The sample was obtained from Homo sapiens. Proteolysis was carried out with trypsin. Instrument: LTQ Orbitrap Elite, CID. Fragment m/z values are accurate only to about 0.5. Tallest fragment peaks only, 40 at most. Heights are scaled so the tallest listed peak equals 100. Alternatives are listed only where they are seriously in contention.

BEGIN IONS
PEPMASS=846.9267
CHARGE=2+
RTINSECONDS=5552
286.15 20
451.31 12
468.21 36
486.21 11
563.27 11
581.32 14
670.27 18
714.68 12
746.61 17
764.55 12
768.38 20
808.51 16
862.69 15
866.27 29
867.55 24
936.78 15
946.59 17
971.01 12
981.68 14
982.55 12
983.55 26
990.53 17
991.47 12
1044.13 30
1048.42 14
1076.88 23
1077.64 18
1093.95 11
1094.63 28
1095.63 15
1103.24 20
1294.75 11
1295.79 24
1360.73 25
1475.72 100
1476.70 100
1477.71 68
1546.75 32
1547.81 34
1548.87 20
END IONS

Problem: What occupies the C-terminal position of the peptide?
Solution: K = lysine.

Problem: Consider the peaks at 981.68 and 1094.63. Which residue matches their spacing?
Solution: Gap: 112.95 | Match: leucine or isoleucine (L/I) | Residue mass: 113.08

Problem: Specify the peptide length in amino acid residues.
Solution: It contains 14 residues.

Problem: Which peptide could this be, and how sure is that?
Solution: [Formyl]-EQLSLLDRFTEDAK 0.90

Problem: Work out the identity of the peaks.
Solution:
  1476.70 b12+ iso1
  1475.72 b12+
  468.21 b4-H2O+
  1547.81 b13+ iso1
  1546.75 b13+
  1094.63 y9+
  983.55 b8+
  1360.73 b11+
  286.15 b2+
  768.38 y13++
  1095.63 y9+ iso1
  581.32 b5-H2O+
  981.68 y8+
  563.27 y5+
  1294.75 y11+
  486.21 b4+

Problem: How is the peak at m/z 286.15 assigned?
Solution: At m/z 286.15: b2+, corresponding to the first 2 residues (EQ), charge 1+.

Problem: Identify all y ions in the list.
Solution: y5, y8, y9, y11 and y13.

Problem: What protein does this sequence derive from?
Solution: Alpha-1-antichymotrypsin (SERPINA3, P01011), residues 145 to 158.

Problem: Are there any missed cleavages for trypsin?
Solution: Count: 1. Location: after R8.